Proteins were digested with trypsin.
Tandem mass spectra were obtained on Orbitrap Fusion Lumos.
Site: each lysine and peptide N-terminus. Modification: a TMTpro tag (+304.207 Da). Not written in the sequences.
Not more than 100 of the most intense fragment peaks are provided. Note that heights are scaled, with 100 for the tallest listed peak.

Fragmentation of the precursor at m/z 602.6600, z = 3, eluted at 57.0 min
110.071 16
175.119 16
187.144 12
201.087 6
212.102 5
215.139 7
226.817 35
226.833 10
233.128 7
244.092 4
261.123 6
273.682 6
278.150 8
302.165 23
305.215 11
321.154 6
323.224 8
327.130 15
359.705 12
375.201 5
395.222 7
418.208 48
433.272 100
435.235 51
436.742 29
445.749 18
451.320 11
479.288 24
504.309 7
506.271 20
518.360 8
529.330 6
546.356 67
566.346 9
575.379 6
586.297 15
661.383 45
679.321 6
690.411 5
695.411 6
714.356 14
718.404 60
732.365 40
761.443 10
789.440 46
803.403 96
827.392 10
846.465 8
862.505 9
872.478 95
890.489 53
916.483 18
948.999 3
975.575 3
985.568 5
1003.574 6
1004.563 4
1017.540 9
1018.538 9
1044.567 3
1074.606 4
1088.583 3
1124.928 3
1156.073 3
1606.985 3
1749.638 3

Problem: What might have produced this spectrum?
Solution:
* QLN[Deamidated]GATIAEPAPYR [99%]

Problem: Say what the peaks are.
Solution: 175.119 (y1), 187.144 (int TI-CO), 201.087 (int AE), 215.139 (int TI), 233.128 (int PY-CO), 244.092 (int N[Deamidated]GA), 261.123 (int PY), 302.165 (y5²⁺), 305.215 (tag ion), 321.154 (y2-NH3), 418.208 (y3-NH3), 433.272 (b1), 435.235 (y3), 506.271 (y4), 518.360 (a2), 529.330 (b2-NH3), 546.356 (b2), 586.297 (y5-NH3), 661.383 (b3), 690.411 (a4), 714.356 (y6-H2O), 718.404 (b4), 732.365 (y6), 761.443 (a5), 789.440 (b5), 803.403 (y7), 872.478 (b6-H2O), 890.489 (b6), 916.483 (y8), 975.575 (a7), 985.568 (b7-H2O), 1003.574 (b7), 1017.540 (y9), 1018.538 (y9+i), 1074.606 (b8)

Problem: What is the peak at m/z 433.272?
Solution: That's b1 at m/z 433.272, in other words the first residue (Q), charge 1+.

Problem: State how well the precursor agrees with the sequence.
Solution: The theoretical value, m/z 602.6621, yields a relative error of -3.4 ppm.